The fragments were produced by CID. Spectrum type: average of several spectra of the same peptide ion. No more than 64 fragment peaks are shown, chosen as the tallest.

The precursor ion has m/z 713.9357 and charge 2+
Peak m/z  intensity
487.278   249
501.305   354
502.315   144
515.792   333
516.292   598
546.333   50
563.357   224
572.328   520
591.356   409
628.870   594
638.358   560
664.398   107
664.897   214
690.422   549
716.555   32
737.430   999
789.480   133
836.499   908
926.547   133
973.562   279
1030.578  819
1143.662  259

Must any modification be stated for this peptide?
No, none to report.

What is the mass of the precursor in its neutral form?
Mass (neutral) 1425.857 Da, computed as (m/z − 1.00728) × 2.

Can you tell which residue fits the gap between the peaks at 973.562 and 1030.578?
The observed gap, 57.016, agrees with the residue mass of glycine (G), 57.021.

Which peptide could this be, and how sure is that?
VAIIGHVVHLVNR (confident)

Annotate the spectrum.
737.430 y6+, 836.499 y7+, 1030.578 y9+, 628.870 y11++, 638.358 y5+, 690.422 b7+, 572.328 y10++, 591.356 b6+, 501.305 y4+, 515.792 y9++, 973.562 y8+, 1143.662 y10+, 487.278 y8++, 563.357 a6+, 502.315 y4+ iso1, 789.480 b8+, 926.547 b9+, 664.398 y12++

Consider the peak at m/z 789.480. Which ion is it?
That's b8+ at m/z 789.480, in other words the first 8 residues (VAIIGHVV), charge 1+.

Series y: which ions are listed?
y4, y5, y6, y7, y8, y9, y10, y11 and y12.